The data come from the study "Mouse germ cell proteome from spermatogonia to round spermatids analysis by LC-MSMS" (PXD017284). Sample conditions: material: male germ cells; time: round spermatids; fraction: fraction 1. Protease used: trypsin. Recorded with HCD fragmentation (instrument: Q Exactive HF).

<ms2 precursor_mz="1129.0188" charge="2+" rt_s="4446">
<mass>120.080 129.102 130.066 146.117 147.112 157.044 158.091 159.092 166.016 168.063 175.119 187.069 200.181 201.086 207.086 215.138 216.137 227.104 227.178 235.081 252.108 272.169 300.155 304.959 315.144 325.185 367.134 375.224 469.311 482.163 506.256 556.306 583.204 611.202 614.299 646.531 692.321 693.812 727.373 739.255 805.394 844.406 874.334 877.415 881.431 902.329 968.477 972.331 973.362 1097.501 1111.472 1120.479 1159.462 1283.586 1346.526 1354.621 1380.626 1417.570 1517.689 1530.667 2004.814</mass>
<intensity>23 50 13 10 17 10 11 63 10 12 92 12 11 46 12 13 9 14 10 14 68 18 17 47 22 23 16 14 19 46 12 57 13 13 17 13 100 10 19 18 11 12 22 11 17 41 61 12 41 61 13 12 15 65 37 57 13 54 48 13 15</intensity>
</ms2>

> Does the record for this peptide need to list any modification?
Yes, this peptide carries carbamidomethylation on C10.

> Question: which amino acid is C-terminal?
Lysine (K).

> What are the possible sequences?
AEVWQLLAGC[Carbamidomethyl]HDNQEMLDK
Estimated probability: 0.99

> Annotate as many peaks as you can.
m/z 147.112: y1 +K
m/z 375.224: y3 +LD
m/z 506.256: y4 +M
m/z 877.415: y7 +NQE
m/z 1346.526: y11
m/z 1417.570: y12 +A
m/z 1530.667: y13 +L
m/z 201.086: b2 +AE
m/z 300.155: b3 +V
m/z 614.299: b5 +WQ
m/z 727.373: b6 +L
m/z 1380.626: b12
m/z 129.102: y1-H2O
m/z 1111.472: y9-H2O
m/z 367.134: int(HDN)
m/z 159.092: imm. W

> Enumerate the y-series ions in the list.
y1, y3, y4, y7, y11, y12 and y13.

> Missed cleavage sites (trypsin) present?
It has none.

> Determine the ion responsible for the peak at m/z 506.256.
Ion: y4. m/z: 506.256. Corresponds to the last 4 residues (MLDK), charge 1+.

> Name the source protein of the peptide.
Rab GTPase-activating protein 1-like (Rabgap1l, A6H6A9), residues 545 to 563.